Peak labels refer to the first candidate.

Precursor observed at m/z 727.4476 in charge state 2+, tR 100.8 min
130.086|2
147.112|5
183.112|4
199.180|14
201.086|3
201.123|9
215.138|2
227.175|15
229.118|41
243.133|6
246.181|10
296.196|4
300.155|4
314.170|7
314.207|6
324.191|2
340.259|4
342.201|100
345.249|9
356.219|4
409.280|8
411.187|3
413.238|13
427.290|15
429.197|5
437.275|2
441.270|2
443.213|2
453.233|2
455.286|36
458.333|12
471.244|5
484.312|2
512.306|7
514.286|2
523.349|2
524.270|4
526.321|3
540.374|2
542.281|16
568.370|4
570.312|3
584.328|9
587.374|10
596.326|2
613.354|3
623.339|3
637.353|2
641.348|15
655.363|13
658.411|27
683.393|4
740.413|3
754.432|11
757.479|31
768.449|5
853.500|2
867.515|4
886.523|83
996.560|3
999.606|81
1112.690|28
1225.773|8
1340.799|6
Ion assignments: 130.086 y1-NH3+ | 147.112 y1+ | 199.180 internal LL-CO | 201.086 internal AE | 201.123 a2+ | 215.138 internal IE-CO | 227.175 internal LL | 229.118 b2+ | 243.133 internal IE | 246.181 y2+ | 300.155 internal EVA | 314.170 internal AEL | 314.207 a3+ | 324.191 b3-H2O+ | 340.259 internal LLI | 342.201 b3+ | 345.249 y3+ | 356.219 internal LIE | 413.238 internal IEVA | 427.290 a4+ | 429.197 internal EVAE | 437.275 b4-H2O+ | 441.270 internal ELVV | 455.286 b4+ | 458.333 y4+ | 540.374 a5+ | 568.370 b5+ | 587.374 y5+ | 658.411 y6+ | 757.479 y7+ | 867.515 b8+ | 886.523 y8+ | 996.560 b9+ | 999.606 y9+ | 1112.690 y10+ | 1225.773 y11+ | 1340.799 y12+
Interpretation: IDLLIEVAELVVK [very strong]
Monoisotopic mass: 1452.8803 Da; Bonds covered: 12 of 12; Order taken from the database: none

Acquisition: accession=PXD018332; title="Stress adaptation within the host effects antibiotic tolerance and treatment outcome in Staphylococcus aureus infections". In terms of species, the sample is from Staphylococcus aureus. Sample details: extract: insoluble protein fraction, trypsin digest. Protease: trypsin. MS/MS acquired on Q Exactive.